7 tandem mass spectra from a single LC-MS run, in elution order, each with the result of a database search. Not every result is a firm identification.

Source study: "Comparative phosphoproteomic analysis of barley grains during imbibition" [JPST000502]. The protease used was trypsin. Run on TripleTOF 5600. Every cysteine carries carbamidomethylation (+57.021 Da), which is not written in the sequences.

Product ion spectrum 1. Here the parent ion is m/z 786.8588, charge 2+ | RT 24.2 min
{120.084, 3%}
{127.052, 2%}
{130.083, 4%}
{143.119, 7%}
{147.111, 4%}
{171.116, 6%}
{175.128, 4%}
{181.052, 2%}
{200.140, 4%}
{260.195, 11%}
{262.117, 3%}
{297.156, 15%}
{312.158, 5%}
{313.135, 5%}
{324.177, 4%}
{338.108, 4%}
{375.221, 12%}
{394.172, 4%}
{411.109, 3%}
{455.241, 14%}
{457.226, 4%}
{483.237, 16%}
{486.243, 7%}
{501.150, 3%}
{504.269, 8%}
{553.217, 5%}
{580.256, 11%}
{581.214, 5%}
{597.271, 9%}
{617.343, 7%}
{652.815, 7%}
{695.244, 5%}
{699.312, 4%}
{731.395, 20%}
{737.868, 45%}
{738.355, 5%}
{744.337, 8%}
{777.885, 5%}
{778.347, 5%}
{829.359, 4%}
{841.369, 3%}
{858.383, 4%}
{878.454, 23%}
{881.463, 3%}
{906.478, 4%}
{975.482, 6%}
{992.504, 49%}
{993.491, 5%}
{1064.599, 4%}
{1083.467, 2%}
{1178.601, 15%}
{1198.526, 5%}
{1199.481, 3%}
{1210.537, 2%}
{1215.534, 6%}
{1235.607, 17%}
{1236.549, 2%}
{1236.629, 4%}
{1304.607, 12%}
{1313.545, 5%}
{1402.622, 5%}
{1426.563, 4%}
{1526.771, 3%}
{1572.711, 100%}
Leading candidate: GIS(ph)GWNFNLEDLK
Estimated confidence: very high, 99%
Peak annotations: 1572.71 precursor | 992.50 y8 | 737.87 precursor-H3PO4 2+ | 878.45 y7 | 731.40 y6 | 1235.61 y10 | 483.24 b5-H3PO4 | 1178.60 y9 | 297.16 b4-H3PO4 | 1304.61 y11-H3PO4 | 375.22 y3 | 260.20 y2 | 597.27 b6-H3PO4 | 744.34 b7-H3PO4 | 504.27 y4 | 617.34 y5 | 652.82 y11-H3PO4 2+ | 143.12 a2 | 975.48 y8-NH3 | 1215.53 b11-H3PO4 | 171.12 b2 | 581.21 b5 | 778.35 precursor-NH3 2+ | 695.24 b6 | 553.22 a5 | 1313.55 b11 | 1402.62 y11 | 147.11 y1 | 338.11 b3 | 858.38 b8-H3PO4 | 120.08 F immonium | 262.12 int. NF | 411.11 int. S(ph)GW

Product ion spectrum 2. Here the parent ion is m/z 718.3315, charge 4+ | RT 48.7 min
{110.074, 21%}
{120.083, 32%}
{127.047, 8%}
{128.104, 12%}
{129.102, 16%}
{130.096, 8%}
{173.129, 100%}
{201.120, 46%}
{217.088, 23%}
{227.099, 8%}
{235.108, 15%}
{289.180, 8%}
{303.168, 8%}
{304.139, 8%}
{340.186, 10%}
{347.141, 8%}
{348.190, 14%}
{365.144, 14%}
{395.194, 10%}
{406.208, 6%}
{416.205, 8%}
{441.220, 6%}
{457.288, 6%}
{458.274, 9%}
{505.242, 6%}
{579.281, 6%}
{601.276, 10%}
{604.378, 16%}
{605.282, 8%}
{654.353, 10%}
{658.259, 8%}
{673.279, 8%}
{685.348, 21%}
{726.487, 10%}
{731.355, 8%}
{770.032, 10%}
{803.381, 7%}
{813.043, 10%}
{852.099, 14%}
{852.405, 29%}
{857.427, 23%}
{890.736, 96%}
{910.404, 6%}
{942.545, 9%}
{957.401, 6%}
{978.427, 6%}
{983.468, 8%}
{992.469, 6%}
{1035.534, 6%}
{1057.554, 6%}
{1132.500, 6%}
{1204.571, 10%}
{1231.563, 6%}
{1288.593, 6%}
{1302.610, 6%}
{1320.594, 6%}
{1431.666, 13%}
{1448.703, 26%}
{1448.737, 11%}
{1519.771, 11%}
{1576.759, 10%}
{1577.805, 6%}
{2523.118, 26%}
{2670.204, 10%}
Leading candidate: TVFSESS(ph)PELHGAPMYDSERIPAAAK
Estimated confidence: low, 60%
Other contenders: TVFSES(ph)SPELHGAPMYDSERIPAAAK (very low, 20%); TVFS(ph)ESSPELHGAPMYDSERIPAAAK (very low, 10%)
Localization is not certain.
Peak annotations for the leading candidate: 173.13 a2 | 890.74 y24 3+ | 201.12 b2 | 120.08 F immonium | 2523.12 y23 | 857.43 y16 2+ | 110.07 H immonium | 129.10 y1-H2O | 235.11 int. FS | 348.19 b3 | 1431.67 y13-NH3 | 1448.74 y13 | 1519.77 y14 | 340.19 int. PEL | 2670.20 y24 | 1576.76 y15 | 942.55 y9 | 1057.55 y10

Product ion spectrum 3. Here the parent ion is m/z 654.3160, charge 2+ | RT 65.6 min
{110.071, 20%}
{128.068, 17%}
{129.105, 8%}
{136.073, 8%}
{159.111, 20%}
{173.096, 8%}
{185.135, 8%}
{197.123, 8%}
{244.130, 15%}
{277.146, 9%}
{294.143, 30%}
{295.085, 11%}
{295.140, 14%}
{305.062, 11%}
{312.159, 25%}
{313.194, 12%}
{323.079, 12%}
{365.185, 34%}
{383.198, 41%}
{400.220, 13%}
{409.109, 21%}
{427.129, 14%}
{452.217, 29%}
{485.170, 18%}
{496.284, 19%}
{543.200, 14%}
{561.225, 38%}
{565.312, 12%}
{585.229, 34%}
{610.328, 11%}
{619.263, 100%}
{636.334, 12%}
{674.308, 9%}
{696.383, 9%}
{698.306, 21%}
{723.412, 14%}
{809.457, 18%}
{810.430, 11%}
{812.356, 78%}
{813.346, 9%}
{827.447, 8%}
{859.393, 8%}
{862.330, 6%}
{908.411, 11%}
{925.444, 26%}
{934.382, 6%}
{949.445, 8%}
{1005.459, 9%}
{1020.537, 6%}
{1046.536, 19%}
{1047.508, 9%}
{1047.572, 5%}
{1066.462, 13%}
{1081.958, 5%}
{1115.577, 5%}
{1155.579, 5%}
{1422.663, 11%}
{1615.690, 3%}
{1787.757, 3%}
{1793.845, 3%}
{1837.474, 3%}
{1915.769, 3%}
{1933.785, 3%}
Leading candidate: (pyro)-QISALNISSPS(ph)K
Estimated confidence: low, 60%
Other contenders: (pyro)-QISALNISS(ph)PSK (low, 40%)
Localization is not certain.
Peak annotations for the leading candidate: 812.36 y7 | 383.20 b4 | 585.23 y5 | 365.19 b4-H2O | 294.14 b3-H2O | 925.44 y8 | 312.16 b3 | 698.31 y6 | 496.28 b5 | 723.41 b7 | 400.22 y4-H3PO4 | 1066.46 y10-NH3 | 313.19 y3-H3PO4 | 610.33 b6 | 810.43 b8 | 908.41 y8-NH3 | 827.45 y8-H3PO4

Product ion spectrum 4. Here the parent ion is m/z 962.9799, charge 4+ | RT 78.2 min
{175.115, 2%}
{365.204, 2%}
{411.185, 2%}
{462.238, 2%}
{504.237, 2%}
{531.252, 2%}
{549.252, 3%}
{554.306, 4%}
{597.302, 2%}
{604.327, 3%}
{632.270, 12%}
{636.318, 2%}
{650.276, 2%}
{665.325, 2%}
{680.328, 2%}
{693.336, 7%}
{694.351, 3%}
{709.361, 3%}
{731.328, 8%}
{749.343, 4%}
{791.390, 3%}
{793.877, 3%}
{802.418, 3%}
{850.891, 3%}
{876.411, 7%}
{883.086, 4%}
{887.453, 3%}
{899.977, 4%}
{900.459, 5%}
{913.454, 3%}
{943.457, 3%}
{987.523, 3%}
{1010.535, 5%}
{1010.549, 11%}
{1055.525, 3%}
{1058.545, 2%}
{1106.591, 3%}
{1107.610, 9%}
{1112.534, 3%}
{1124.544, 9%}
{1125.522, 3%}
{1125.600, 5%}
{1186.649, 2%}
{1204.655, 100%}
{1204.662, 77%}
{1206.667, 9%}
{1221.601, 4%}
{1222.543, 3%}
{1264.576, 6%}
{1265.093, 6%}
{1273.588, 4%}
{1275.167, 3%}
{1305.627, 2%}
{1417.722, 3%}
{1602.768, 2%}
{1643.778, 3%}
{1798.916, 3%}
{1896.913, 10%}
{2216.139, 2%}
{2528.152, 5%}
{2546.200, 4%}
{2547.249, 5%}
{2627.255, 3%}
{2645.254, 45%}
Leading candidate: RTGFSSGPPPAS(ph)PPVAGGPVPSSYNTVPPPPDEIQLAK
Estimated confidence: high, 90%
Peak annotations: 1204.66 y11 | 2645.25 b27 | 1010.55 y9 | 1896.91 b20 | 1124.54 b12-H3PO4 | 1107.61 y10 | 693.34 b7 | 1265.09 b26-NH3 2+ | 1264.58 b26-H2O 2+ | 2547.25 b27-H3PO4 | 2528.15 b26-H2O | 1221.60 b13-H3PO4 | 1273.59 b26 2+ | 749.34 b15-H2O 2+ | 2546.20 b26 | 554.31 y10 2+ | 899.98 b20-H3PO4 2+ | 1222.54 b12 | 709.36 b15-H3PO4 2+ | 1417.72 b15-H3PO4 | 793.88 b16 2+ | 850.89 b18 2+ | 1055.53 b11 | 2627.26 b27-H2O | 887.45 b9 | 1643.78 b17 | 1798.92 b20-H3PO4 | 636.32 b6 | 462.24 b4 | 1186.65 y11-H2O | 680.33 int. PPDEIQ

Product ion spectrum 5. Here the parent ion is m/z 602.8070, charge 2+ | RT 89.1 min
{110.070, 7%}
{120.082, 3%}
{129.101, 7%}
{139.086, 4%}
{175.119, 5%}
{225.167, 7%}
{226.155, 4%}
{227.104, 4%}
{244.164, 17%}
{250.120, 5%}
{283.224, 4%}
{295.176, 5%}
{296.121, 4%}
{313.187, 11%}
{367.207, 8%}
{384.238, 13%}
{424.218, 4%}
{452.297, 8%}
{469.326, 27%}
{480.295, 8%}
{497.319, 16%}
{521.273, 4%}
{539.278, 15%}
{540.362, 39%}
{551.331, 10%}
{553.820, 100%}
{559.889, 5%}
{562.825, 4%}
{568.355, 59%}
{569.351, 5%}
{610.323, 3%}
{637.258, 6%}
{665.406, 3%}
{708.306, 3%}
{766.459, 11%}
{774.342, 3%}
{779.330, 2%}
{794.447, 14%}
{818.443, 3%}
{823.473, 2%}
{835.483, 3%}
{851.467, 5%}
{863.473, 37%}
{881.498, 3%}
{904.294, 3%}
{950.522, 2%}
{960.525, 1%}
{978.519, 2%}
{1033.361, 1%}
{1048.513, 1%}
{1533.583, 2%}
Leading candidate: RLNLAPES(ph)PK
Estimated confidence: very high, 99%
Peak annotations: 553.82 precursor-H3PO4 2+ | 568.36 b5 | 540.36 a5 | 863.47 b8-H3PO4 | 469.33 a4 | 244.16 y2 | 497.32 b4 | 539.28 y5-H3PO4 | 794.45 b7 | 384.24 b3 | 766.46 a7 | 313.19 y3-H3PO4 | 551.33 b5-NH3 | 480.30 b4-NH3 | 367.21 b3-NH3 | 129.10 y1-H2O | 637.26 y5 | 226.16 y2-H2O | 227.10 int. PE | 665.41 b6 | 708.31 y6 | 610.32 y6-H3PO4 | 950.52 y9-H3PO4 | 960.53 b9-H3PO4 | 1048.51 y9

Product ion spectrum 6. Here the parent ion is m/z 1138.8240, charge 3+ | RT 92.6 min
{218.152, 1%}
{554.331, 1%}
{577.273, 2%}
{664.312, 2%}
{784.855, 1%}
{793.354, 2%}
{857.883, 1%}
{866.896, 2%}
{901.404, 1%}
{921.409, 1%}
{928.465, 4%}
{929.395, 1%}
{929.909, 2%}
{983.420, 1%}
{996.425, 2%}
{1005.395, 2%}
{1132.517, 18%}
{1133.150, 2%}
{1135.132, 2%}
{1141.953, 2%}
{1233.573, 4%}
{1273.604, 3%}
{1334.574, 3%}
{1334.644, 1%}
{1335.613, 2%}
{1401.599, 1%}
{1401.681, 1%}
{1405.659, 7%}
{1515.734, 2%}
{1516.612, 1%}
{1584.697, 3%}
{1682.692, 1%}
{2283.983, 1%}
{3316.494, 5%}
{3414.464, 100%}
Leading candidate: RFLHASTDSEEGANS(ph)PTEATTPNQESTEEAK
Estimated confidence: high, 85%
Peak annotations: 3414.46 precursor | 1132.52 y10 | 1405.66 y13 | 1233.57 y11 | 928.47 b8 | 1584.70 b15-H3PO4 | 1273.60 b11 | 1133.15 precursor-NH3 3+ | 793.35 y7 | 866.90 y16 2+ | 577.27 y5 | 664.31 y6 | 996.43 b18-H2O 2+ | 218.15 y2 | 554.33 b4 | 857.88 y16-H2O 2+ | 901.40 y17-H3PO4 2+ | 921.41 y8 | 1682.69 b15

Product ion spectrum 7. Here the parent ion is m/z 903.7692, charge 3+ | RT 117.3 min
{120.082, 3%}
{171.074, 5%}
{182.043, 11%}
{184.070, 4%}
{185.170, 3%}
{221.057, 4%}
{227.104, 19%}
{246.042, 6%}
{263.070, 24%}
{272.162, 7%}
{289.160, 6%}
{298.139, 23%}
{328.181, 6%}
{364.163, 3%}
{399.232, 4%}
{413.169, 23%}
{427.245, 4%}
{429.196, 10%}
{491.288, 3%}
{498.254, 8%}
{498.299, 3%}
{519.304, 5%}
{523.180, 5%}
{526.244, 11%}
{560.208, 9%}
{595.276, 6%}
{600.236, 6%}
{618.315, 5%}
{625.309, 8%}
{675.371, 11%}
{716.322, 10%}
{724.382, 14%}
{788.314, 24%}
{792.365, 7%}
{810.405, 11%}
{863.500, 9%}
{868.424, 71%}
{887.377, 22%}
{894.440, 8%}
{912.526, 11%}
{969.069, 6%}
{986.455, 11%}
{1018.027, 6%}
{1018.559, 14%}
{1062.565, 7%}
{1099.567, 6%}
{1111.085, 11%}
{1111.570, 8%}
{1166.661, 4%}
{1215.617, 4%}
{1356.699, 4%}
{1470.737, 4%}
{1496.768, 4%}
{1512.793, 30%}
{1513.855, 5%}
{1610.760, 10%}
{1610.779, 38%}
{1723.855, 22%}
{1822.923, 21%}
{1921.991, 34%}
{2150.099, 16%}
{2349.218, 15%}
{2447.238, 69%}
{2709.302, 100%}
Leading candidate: DM(ox)PEADIVVLPAGSPVTLDFRT(ph)NR
Estimated confidence: moderate, 65%
Other contenders: DM(ox)PEADIVVLPAGS(ph)PVTLDFRTNR (very low, 20%); DM(ox)PEADIVVLPAGSPVT(ph)LDFRTNR (very low, 5%)
Localization is not certain.
Peak annotations for the leading candidate: 2709.30 precursor | 2447.24 y22 | 1921.99 y17 | 1512.79 y14-H3PO4 | 263.07 b2 | 788.31 b7 | 413.17 int. PEAD | 298.14 int. PEA | 1723.86 y15 | 887.38 b8 | 1822.92 y16 | 227.10 int. PE | 2150.10 y19 | 2349.22 y22-H3PO4 | 986.46 b9 | 912.53 y17-H3PO4 2+ | 675.37 y5-H3PO4 | 1111.09 y20 2+ | 429.20 int. EADI | 1610.76 y14 | 560.21 b5 | 1111.57 b21-H2O 2+ | 289.16 y2 | 969.07 y18-H3PO4 2+ | 1018.03 y18 2+ | 1215.62 y22-NH3 2+ | 120.08 F immonium